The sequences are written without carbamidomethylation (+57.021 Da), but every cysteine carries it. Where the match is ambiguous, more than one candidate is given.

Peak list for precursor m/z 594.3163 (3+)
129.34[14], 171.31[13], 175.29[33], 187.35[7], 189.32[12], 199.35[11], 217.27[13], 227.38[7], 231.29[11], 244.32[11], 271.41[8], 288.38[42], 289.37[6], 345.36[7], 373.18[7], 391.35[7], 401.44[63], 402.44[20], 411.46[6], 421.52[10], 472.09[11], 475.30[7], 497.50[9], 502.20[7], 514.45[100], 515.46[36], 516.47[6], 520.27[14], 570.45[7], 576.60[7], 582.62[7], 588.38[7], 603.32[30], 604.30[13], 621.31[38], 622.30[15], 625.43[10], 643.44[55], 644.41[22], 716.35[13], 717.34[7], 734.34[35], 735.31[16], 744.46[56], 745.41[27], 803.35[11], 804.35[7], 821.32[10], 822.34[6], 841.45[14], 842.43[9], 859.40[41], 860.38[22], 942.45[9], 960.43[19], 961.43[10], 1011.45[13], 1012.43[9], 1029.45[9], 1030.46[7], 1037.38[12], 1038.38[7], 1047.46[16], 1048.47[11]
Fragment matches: y1 = 175.29 | b2 = 244.32 | y2 = 288.38 | b3 = 391.35 | y3 = 401.44 | y3 13C = 402.44 | b7^2 = 411.46 | b4-H2O = 502.20 | y4 = 514.45 | y4 13C = 515.46 | b4 = 520.27 | prec-H2O^3 = 588.38 | b5-H2O = 603.32 | b5 = 621.31 | b5 13C = 622.30 | y5-H2O or b11-H2O^2 = 625.43 | y5 = 643.44 | y5 13C = 644.41 | b6-H2O = 716.35 | b6 = 734.34 | b6 13C = 735.31 | y6 = 744.46 | y6 13C = 745.41 | b7 = 821.32 | b7 13C = 822.34 | y7 = 859.40 | y7 13C = 860.38 | y8 = 960.43 | y8 13C = 961.43 | b9 = 1037.38 | b9 13C = 1038.38 | y9 = 1047.46 | y9 13C = 1048.47
Peptide: KDFETLSTDTELLLR (confidence 0.99)
Monoisotopic mass: 1779.9254 Da; Bonds covered: 13 of 14; Protein match: Integrator complex subunit 1 (IntS1, Q9W1C5); Location: 1675-1689; Protein's organism: Drosophila melanogaster; Measured neutral mass: 1779.927 Da

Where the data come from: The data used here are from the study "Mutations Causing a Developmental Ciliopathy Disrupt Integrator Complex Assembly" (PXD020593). The study's record names Drosophila melanogaster and Homo sapiens. Proteins were subjected to digestion with trypsin. Data acquired on Orbitrap Fusion. Low-resolution MS/MS; allow 0.5 m/z on fragment masses.